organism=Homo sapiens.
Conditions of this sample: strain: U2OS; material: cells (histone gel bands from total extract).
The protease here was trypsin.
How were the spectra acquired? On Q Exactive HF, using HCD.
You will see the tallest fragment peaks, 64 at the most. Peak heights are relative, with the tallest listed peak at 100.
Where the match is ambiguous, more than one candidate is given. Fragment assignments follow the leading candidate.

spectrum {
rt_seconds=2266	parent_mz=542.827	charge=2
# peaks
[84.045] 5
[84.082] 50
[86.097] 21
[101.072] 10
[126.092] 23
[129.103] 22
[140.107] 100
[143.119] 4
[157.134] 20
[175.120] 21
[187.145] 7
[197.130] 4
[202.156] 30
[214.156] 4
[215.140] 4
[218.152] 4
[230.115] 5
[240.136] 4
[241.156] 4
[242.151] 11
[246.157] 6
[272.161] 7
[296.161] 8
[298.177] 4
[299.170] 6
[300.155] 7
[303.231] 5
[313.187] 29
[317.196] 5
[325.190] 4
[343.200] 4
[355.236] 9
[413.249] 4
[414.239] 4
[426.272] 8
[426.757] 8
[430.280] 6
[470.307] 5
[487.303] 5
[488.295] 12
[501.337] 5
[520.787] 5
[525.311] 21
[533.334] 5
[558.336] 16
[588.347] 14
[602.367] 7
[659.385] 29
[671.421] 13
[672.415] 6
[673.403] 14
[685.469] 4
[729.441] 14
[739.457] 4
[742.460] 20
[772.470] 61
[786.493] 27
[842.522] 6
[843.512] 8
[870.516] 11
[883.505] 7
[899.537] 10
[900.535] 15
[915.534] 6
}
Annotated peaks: y(1) (175.120); y(2) (246.157); y(3) (430.280); y(4) (558.336); y(5) (671.421); y(6) (742.460); y(7) (870.516); b(2) (215.140); b(3) (343.200); b(4) (414.239); y(3)-NH3 (413.249); b(2)-H2O (197.130); b(3)-H2O (325.190); a(2) (187.145); imm. Q-NH3 (84.045); imm. L/I (86.097); imm. Q (101.072)
Likeliest peptide: LTQAIQK(+56.03)AR
Estimated probability: 0.90
Modified residues: propionylation on K7 | Formula: C47H85N15O14 | Monoisotopic mass: 1083.6400 Da | Share of listed intensity explained: 19% | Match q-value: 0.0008 | Protein match: Small ribosomal subunit protein mS40 (MRPS18B, Q9Y676) | Protein positions: 150-158 | Species: Homo sapiens